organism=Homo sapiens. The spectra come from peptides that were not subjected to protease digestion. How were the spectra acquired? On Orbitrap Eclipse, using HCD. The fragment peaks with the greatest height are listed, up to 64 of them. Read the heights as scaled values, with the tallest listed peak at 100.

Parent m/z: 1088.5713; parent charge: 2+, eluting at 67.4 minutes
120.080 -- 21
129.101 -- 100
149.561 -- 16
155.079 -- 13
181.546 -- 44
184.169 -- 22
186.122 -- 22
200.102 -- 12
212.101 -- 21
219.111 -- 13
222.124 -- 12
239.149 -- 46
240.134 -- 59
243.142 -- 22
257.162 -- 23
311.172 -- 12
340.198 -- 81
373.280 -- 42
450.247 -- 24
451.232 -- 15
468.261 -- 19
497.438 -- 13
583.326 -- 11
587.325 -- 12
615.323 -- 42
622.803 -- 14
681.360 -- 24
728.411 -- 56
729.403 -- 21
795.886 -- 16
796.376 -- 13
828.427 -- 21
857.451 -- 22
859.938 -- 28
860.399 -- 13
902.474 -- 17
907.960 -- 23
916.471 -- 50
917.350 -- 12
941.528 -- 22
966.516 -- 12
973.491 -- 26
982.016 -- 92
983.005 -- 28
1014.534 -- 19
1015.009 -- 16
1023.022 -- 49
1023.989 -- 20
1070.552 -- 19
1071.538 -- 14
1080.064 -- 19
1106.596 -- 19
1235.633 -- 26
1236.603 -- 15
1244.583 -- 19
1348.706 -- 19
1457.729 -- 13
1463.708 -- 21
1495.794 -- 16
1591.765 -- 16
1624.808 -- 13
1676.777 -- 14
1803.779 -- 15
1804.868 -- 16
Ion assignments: 982.016 [y18^2+], 340.198 [internal PGGK], 1023.022 [b20^2+], 373.280 [y3], 615.323 [internal PGGKQF], 973.491 [y18-NH3^2+], 1235.633 [y11], 681.360 [b8], 186.122 [a3], 941.528 [b10], 828.427 [b9], 212.101 [internal PGG], 120.080 [imm. F], 1348.706 [y12], 1106.596 [y10], 1080.064 [precursor-NH3^2+], 1070.552 [b11], 1495.794 [y13], 1457.729 [b15], 311.172 [b4]
Putative peptide: GGVPGGKQFIENGSEFAQKLL (confidence 0.90)
Mass error: -2.0 ppm; Matched intensity: 38%; Backbone bonds with an ion: 9 of 20; Protein match: Extracellular glycoprotein lacritin (LACRT, Q9GZZ8); Protein positions: 108-128; Species: Homo sapiens; Neutral mass: 2175.128 Da; Order taken from the database: G1-V3, G5-Q8, N12-E15, F16-Q18, K19-L20